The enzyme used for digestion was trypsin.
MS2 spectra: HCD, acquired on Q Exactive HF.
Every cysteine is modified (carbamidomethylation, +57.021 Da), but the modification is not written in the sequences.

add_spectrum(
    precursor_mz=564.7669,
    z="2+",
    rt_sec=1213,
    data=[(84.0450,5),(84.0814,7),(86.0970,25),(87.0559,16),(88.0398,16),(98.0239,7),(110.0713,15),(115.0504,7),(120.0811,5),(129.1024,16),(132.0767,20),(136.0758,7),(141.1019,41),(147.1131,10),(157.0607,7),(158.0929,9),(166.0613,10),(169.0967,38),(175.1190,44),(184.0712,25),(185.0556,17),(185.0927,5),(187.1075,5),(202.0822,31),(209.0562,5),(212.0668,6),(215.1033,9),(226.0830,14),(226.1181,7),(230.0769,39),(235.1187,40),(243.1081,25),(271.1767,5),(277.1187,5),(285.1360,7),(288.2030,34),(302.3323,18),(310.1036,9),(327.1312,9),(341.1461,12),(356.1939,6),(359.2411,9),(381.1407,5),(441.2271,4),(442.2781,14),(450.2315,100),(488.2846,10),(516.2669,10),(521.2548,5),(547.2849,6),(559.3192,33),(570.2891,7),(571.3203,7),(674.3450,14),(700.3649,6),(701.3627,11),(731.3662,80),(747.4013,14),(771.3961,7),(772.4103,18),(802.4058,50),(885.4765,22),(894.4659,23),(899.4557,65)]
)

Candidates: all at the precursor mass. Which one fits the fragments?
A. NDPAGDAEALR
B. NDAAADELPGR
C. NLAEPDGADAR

Choose A, NDPAGDAEALR. b and y ions matched in the spectrum: 12 for A, 6 for B and 1 for C.

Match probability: 0.99
Ion assignments:
mz,ion
175.1190,y1
288.2030,y2
359.2411,y3
488.2846,y4
559.3192,y5
674.3450,y6
731.3662,y7
802.4058,y8
899.4557,y9
450.2315,y9++
230.0769,b2
327.1312,b3
158.0929,y1-NH3
271.1767,y2-NH3
441.2271,y9-H2O++
212.0668,b2-H2O
310.1036,b3-NH3
381.1407,b4-NH3
87.0559,a1
202.0822,a2
141.1019,int. PA-CO
169.0967,int. PA
226.1181,int. PAG
341.1461,int. DPAG
84.0450,immonium E-H2O
86.0970,immonium L/I
88.0398,immonium D